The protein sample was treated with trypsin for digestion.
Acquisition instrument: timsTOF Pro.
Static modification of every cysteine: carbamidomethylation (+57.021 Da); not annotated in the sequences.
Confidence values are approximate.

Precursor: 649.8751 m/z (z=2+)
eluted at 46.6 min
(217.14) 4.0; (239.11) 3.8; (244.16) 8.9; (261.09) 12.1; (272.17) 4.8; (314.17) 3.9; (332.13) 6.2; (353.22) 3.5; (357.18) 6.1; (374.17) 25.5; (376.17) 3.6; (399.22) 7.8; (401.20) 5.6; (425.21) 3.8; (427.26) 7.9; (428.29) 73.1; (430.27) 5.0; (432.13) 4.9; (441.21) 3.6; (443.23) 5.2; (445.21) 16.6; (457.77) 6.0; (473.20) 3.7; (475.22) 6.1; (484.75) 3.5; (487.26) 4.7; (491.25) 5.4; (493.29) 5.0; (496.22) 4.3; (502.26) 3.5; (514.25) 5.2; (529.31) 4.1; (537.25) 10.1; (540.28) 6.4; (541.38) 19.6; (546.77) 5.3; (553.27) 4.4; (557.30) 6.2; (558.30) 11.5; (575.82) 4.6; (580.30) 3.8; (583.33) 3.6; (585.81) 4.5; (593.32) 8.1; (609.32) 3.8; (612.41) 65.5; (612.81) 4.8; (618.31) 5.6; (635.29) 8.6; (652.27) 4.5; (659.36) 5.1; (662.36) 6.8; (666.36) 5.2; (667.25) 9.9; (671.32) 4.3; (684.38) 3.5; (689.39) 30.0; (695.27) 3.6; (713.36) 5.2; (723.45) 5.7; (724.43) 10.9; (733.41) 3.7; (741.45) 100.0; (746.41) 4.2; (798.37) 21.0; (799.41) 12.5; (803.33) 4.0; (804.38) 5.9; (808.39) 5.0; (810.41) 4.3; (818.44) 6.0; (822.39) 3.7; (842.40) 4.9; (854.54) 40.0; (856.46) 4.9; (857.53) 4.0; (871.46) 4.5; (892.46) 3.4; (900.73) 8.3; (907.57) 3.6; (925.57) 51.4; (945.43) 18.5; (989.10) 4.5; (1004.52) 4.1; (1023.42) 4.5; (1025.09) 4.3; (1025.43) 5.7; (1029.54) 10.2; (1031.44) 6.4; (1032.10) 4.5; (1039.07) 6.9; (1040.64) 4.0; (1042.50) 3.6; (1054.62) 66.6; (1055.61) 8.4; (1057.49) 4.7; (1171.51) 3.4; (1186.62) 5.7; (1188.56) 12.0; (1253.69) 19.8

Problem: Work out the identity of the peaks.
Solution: 428.29 is y4+ | 541.38 is y5+ | 612.41 is y6+ | 741.45 is y7+ | 854.54 is y8+ | 925.57 is y9+ | 1054.62 is y10+ | 593.32 is y11++ | 374.17 is b3+ | 445.21 is b4+ | 558.30 is b5+ | 871.46 is b8+ | 723.45 is y7-H2O+ | 724.43 is y7-NH3+ | 907.57 is y9-H2O+ | 540.28 is b5-H2O+ | 217.14 is a2+ | 353.22 is int ALPA | 427.26 is int LEAL

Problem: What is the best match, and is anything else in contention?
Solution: LMEALEALPAIK
Conf.: very strong

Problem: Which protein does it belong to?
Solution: Cysteine--tRNA ligase (cysS, A5FHM5), residues 348 to 359.

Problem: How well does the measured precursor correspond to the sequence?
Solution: Calculated m/z 649.8731 implies an error of +3.1 ppm.